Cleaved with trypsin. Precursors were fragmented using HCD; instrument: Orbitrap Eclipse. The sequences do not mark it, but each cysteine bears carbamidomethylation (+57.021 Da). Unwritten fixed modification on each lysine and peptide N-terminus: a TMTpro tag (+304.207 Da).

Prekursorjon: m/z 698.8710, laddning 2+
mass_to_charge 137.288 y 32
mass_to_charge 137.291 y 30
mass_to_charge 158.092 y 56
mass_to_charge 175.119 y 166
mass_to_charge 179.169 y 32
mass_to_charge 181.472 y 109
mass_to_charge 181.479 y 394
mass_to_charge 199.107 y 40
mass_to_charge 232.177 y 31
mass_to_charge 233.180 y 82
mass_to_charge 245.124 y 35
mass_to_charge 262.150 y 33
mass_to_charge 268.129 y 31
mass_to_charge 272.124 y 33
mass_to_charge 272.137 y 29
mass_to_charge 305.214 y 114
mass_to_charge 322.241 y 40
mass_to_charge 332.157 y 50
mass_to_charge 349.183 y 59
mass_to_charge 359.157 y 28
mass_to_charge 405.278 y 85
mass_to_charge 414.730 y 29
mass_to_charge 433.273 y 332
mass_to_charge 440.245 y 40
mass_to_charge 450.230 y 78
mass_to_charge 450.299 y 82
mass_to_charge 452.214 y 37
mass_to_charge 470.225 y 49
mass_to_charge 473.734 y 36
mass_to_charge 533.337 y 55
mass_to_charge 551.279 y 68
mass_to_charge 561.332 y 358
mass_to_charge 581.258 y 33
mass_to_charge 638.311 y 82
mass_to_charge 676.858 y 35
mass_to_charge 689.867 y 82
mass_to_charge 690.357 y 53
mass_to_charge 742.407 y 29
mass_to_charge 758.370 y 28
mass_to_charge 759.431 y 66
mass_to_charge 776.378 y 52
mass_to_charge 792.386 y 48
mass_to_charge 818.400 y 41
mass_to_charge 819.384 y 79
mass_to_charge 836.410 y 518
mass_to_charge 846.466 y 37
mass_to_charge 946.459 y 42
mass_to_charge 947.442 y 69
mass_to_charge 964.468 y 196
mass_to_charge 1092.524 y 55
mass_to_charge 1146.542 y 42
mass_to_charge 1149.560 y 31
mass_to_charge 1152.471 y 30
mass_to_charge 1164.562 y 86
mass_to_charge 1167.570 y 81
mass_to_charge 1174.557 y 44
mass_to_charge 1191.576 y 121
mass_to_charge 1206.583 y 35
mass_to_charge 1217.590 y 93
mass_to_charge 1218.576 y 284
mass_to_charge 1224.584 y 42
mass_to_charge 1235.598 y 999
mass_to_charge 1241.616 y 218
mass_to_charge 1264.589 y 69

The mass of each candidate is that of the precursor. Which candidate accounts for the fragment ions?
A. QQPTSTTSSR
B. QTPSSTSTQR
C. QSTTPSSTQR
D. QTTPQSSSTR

A (QQPTSTTSSR). Series b and y, matched ions: 12 for A, 3 for B, 4 for C and 4 for D.

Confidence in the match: 99%
Matched peaks: 158.092 [y1-NH3]; 175.119 [y1]; 199.107 [internal-PT]; 245.124 [y2-NH3]; 262.150 [y2]; 305.214 [whole tag]; 332.157 [y3-NH3]; 349.183 [y3]; 405.278 [a1]; 433.273 [b1]; 450.230 [y4]; 473.734 [y9-H2O 2+]; 533.337 [a2]; 551.279 [y5]; 561.332 [b2]; 638.311 [y6]; 689.867 [p-H2O 2+]; 690.357 [p-NH3 2+]; 742.407 [b4-NH3]; 759.431 [b4]; 818.400 [y8-H2O]; 819.384 [y8-NH3]; 836.410 [y8]; 846.466 [b5]; 946.459 [y9-H2O]; 947.442 [y9-NH3]; 964.468 [y9]